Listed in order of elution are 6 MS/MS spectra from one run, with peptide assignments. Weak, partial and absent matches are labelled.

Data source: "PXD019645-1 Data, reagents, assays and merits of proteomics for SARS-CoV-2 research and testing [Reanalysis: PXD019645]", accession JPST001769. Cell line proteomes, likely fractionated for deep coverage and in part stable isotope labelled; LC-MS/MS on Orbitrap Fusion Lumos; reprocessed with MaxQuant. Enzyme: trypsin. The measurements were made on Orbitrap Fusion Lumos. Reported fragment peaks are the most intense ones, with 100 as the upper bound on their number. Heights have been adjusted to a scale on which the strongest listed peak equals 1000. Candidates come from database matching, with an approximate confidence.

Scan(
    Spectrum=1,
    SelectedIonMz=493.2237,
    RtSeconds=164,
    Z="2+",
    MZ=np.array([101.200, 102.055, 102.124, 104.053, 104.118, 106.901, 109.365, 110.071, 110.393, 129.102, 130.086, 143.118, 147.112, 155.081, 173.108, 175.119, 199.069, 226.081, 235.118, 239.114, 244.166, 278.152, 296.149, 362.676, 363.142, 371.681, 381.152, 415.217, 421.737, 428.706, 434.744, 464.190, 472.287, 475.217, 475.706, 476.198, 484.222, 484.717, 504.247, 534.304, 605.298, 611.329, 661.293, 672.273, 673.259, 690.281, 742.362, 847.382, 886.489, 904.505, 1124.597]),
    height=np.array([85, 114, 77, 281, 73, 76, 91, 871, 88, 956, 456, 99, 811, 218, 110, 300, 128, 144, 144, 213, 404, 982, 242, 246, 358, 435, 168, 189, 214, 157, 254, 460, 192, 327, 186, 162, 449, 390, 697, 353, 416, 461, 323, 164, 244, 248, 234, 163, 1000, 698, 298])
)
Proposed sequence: ENHTPEMK (confidence 95%)
Fragment annotation: {"102.055": "a1", "104.053": "imm M", "110.071": "imm H", "129.102": "y1-H2O", "130.086": "y1-NH3", "147.112": "y1", "226.081": "b2-H2O", "239.114": "int. HT", "278.152": "y2", "362.676": "y6-H2O^2", "363.142": "b3-H2O", "371.681": "y6^2", "381.152": "b3", "428.706": "y7^2", "464.190": "b4-H2O", "484.222": "prec-H2O^2", "484.717": "prec-NH3^2", "504.247": "y4", "605.298": "y5", "690.281": "b6-H2O", "742.362": "y6"}

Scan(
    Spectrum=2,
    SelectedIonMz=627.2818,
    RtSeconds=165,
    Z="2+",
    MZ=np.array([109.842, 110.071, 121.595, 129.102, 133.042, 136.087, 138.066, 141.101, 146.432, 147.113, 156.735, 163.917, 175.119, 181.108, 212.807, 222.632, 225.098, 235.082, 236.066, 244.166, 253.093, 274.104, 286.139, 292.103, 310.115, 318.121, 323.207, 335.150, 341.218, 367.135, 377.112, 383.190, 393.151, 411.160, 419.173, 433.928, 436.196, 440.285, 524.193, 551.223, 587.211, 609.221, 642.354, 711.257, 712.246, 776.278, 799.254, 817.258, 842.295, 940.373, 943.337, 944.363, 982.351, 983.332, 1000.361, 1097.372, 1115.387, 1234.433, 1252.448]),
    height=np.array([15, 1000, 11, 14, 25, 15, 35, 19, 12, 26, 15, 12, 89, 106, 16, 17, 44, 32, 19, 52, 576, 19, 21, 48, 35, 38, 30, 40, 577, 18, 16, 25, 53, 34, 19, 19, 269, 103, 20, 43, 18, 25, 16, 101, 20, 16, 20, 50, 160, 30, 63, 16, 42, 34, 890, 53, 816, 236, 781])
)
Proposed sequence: unassigned

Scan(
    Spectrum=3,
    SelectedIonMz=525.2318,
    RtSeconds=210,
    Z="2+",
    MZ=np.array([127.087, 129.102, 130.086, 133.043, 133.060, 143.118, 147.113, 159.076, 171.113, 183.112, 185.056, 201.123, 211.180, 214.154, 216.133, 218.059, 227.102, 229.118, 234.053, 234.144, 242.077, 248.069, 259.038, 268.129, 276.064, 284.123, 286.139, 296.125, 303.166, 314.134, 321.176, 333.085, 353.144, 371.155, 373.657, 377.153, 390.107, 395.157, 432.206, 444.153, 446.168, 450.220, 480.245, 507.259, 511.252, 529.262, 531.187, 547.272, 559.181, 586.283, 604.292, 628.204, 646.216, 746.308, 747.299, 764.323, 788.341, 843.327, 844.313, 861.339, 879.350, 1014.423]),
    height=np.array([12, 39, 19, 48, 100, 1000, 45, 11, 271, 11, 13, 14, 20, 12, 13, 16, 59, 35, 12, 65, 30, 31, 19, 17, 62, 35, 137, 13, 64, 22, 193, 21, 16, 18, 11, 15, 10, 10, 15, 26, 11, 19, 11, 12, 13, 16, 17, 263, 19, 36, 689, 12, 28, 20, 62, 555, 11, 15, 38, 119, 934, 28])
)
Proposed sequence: unknown

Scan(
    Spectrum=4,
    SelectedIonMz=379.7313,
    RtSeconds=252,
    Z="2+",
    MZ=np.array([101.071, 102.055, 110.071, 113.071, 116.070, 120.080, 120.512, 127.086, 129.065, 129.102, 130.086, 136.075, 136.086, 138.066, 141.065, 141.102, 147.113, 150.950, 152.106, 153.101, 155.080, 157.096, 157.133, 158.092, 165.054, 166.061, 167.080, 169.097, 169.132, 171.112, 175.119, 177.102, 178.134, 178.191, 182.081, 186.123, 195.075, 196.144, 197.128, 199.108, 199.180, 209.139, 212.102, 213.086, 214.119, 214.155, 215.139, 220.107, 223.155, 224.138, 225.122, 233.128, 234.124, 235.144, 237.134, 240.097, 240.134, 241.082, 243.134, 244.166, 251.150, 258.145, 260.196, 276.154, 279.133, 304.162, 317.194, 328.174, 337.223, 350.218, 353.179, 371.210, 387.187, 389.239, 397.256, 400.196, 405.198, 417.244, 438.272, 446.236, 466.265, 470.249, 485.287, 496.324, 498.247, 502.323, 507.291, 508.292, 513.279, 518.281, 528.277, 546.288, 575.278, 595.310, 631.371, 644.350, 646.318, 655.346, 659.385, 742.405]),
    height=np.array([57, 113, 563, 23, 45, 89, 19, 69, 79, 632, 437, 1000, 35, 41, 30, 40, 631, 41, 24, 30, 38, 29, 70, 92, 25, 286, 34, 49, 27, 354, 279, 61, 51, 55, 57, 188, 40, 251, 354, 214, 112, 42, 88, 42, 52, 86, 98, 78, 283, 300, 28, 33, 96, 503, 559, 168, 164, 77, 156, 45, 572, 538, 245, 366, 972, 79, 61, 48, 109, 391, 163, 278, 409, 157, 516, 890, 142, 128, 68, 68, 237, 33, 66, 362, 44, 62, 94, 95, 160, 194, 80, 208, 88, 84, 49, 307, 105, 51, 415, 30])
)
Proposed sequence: unassigned

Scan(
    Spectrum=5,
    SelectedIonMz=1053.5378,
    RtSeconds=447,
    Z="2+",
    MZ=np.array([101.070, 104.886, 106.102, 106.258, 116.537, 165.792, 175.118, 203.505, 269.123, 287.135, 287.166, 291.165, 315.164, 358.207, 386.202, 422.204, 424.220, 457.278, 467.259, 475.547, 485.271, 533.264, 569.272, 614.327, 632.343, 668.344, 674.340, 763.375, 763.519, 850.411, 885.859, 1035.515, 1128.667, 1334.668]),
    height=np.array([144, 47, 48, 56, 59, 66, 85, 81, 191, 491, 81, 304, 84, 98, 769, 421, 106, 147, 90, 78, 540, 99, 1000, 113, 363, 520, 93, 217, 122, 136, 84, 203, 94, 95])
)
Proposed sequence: unidentified

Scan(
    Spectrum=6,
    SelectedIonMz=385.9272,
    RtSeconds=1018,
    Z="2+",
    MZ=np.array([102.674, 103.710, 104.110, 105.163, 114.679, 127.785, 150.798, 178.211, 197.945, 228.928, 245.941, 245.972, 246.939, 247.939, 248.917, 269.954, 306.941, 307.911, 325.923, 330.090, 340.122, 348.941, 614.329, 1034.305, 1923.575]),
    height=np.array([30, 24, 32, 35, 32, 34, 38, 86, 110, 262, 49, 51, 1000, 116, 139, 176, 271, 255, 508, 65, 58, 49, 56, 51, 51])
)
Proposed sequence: no peptide assigned